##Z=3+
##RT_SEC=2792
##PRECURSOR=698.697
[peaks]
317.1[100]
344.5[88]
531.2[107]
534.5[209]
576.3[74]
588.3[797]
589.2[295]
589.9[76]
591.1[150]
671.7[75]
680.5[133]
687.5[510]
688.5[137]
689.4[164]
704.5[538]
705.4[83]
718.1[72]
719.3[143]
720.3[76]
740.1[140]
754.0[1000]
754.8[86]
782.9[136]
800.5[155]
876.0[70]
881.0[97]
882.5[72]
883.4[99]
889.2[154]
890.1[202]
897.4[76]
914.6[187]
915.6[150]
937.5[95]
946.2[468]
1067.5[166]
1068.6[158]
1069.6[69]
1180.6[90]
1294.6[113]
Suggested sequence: VFDDEIYNALNLVGDVLGK
Assignment confidence: 99%
Modifications: none | Formula: C95H148N22O31 | Calculated mass: 2093.0681 Da | Explained intensity: 72% | Cleavages seen: 10 of 18 | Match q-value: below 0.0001 | Precursor neutral mass: 2093.069 Da | Stretches of unproven order: V1-I6, N8-A9, D15-V16, G18-K19
Matched peaks:
317.1	y3
344.5	y7 2+
531.2	y5
534.5	b9 2+
588.3	y6
589.2	y6 isotope
591.1	b10 2+
687.5	y7
704.5	b12 2+
719.3	b6
720.3	b6 isotope
754.0	b13 2+
800.5	y8
882.5	b7
889.2	b16 2+
897.4	y9-NH3
914.6	y9
946.2	b17 2+
1067.5	b9
1180.6	b10
1294.6	b11

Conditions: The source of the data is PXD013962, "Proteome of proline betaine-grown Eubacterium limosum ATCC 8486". Organism(s): Eubacterium limosum. The sample: strain: ATCC 8486; material: cells; medium: defined medium with 50 mM proline betaine; treatment: growth substrate proline betaine. Protein cleavage by trypsin. The instrument in this experiment was Orbitrap Fusion. MS2 resolution: low (0.5 m/z tolerance).